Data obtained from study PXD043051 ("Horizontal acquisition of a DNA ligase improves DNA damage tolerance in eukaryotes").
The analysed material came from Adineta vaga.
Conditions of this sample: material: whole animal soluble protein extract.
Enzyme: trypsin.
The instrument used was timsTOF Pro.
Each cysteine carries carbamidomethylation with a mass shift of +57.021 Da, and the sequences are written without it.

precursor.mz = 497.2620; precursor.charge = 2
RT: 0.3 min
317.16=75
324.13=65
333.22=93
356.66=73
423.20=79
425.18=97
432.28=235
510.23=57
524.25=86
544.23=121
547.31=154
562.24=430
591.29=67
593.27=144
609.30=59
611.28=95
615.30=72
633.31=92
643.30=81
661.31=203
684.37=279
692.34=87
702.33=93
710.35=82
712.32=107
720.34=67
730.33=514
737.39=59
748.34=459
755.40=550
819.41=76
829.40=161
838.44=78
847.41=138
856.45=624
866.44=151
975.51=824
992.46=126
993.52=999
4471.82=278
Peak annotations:
y3 +SVK	333.22
y4 +V	432.28
y5 +D	547.31
y6 +H	684.37
y7 +A	755.40
y8 +T	856.45
b5	562.24
b6 +V	661.31
b7 +S	748.34
b8 +V	847.41
y7-H2O	737.39
y8-H2O	838.44
b5-H2O	544.23
b6-H2O	643.30
b7-H2O	730.33
b8-H2O	829.40
a6	633.31
a7	720.34
a8	819.41
prec	993.52
int(AHD)	324.13
int(AHDV)	423.20
int(TAHD)	425.18
First choice: HTAHDVSVK [very strong, 99%]
Mods: none; Molecular formula: C42H68N14O14; Calculated monoisotopic mass: 992.5039 Da; Precursor error: +5.5 ppm; Intensity explained: 70%; Bonds covered: 8 of 8; Observed mass: 992.509 Da; Residues whose order the peaks leave open: none